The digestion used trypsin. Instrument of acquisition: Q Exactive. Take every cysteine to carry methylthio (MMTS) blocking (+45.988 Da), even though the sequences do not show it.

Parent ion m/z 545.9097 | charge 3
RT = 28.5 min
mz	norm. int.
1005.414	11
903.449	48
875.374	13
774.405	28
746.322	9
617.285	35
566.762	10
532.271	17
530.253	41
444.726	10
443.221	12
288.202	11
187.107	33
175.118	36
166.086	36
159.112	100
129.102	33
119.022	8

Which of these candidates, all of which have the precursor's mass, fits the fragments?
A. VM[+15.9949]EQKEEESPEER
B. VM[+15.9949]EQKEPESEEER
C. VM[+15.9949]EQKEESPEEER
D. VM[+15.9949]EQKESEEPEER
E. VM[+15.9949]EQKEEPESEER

Which one? A, VM[+15.9949]EQKEEESPEER. Count of matched b and y ions: 6 for A, 3 for B, 4 for C, 4 for D and 4 for E.

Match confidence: almost certain, 99%
Peak labels: y_1 175.118, y_4 530.253, y_9^2+ 566.762, y_5 617.285, y_6 746.322, y_7 875.374